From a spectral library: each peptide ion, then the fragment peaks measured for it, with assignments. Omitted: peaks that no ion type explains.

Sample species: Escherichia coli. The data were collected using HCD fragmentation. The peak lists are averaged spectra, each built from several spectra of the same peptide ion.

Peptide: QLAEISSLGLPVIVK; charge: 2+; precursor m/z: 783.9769
129.1025	21 [y1-H2O],
147.1127	29 [y1],
169.1335	24 [internal PV-CO],
185.1282	13 [internal LA],
197.1287	82 [internal PV],
201.0872	61 [internal AE],
214.1550	66 [a2],
215.1386	18 [internal EI-CO],
224.1400	20 [b2-H2O],
225.1234	16 [b2-NH3],
242.1500	48 [b2],
243.1339	15 [internal EI],
246.1810	25 [y2],
268.1659	30 [internal GLP],
296.1606	35 [b3-NH3],
297.1584	15 [b3-NH3 iso1],
313.1908	27 [b3],
359.2639	18 [y3],
409.2845	16 [internal PVIV],
424.2182	26 [b4-H2O],
425.2013	32 [b4-NH3],
442.2294	29 [b4],
555.3884	100 [y5],
725.4910	36 [y7],
774.9698	14 [prec-H2O²⁺],
838.5757	14 [y8],
881.4756	14 [b9-H2O],
925.6133	20 [y9],
994.5620	14 [b10-H2O],
1012.6408	65 [y10],
1125.7202	22 [y11],
1325.8055	21 [y13]
How sure: 99%

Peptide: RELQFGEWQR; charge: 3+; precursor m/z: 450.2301
101.0714	14 [Q immonium],
102.0554	15 [E immonium],
112.0873	4 [R-NH3 immonium],
120.0811	100 [F immonium],
158.0926	3 [y1-NH3],
159.0767	5 [internal GE-CO],
159.0919	14 [W immonium],
175.1191	27 [y1],
187.0715	8 [internal GE],
236.6188	5 [y3-NH3²⁺],
264.1506	3 [b4²⁺],
286.1508	20 [b2],
303.1774	11 [y2],
371.2402	10 [a3],
399.2362	27 [b3],
489.2570	32 [y3],
499.2993	10 [a4],
500.2945	3 [a4 iso1],
527.2935	50 [b4],
600.2892	3 [y4-H2O],
618.2997	14 [y4],
646.3670	5 [a5],
674.3603	4 [b5],
675.3206	34 [y5],
714.3568	4 [b6-NH3],
731.3842	7 [b6],
822.3894	14 [y6]
How sure: 99%